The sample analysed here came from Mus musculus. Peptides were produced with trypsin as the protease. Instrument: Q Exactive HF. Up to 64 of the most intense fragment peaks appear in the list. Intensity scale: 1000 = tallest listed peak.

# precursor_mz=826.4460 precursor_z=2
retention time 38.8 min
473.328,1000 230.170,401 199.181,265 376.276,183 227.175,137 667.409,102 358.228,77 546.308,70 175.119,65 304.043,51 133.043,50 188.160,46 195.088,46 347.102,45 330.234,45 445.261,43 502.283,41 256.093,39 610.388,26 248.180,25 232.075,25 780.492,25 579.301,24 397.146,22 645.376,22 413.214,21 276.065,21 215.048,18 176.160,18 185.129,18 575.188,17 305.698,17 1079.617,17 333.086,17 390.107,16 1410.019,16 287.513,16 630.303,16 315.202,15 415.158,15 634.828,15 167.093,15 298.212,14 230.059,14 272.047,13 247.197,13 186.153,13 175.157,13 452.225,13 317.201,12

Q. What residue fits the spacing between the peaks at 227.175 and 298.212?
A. The distance between the peaks is 71.037, which fits the residue mass of alanine (A), 71.037.

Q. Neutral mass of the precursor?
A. That works out to 1650.877 Da: (m/z − 1.00728) × 2.

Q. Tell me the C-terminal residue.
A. K = lysine.

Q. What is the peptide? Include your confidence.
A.
  IIAC(+57.02)DGGGGALGHPK(+229.16) (confidence 99%)

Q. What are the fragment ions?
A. {"133.043": "immonium C(cam)", "167.093": "GH-28 internal", "185.129": "IA internal", "195.088": "GH internal", "199.181": "a2", "227.175": "b2", "230.170": "whole tag", "232.075": "AC(+57.02) internal", "276.065": "C(+57.02)D internal", "298.212": "b3", "333.086": "C(+57.02)DG internal", "347.102": "AC(+57.02)D internal", "376.276": "y1", "390.107": "C(+57.02)DGG internal", "473.328": "y2", "610.388": "y3", "667.409": "y4", "780.492": "y5", "1079.617": "y10"}

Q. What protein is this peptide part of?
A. NADH dehydrogenase [ubiquinone] iron-sulfur protein 6, mitochondrial (Ndufs6, P52503), residues 76 to 90.